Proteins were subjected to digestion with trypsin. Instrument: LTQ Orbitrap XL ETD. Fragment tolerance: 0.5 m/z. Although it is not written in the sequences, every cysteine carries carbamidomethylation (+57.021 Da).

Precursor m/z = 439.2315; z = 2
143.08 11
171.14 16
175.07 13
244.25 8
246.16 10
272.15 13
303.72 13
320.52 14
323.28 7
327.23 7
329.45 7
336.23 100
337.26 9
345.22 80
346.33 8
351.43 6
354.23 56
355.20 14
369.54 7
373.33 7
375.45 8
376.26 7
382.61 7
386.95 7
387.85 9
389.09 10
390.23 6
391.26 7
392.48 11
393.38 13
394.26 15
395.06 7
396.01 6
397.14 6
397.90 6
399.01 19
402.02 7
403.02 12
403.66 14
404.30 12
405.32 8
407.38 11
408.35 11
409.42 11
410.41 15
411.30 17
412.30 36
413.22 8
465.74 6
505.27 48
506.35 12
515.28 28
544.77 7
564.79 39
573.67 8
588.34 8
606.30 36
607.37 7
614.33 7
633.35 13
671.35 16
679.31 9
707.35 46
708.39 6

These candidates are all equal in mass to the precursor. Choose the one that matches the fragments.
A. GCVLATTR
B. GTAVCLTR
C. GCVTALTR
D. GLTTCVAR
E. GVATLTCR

GLTTCVAR, option D.

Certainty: confident, 99%
Peaks accounted for: 143.08 = a2 | 171.14 = b2 | 175.07 = y1 | 244.25 = a3 | 246.16 = y2 | 272.15 = b3 | 303.72 = y5++ | 327.23 = y3-H2O | 345.22 = y3 | 354.23 = y6++ | 373.33 = b4 | 505.27 = y4 | 506.35 = y4 13C | 515.28 = b5-H2O | 588.34 = y5-H2O | 606.30 = y5 | 607.37 = y5 13C | 614.33 = b6-H2O | 707.35 = y6 | 708.39 = y6 13C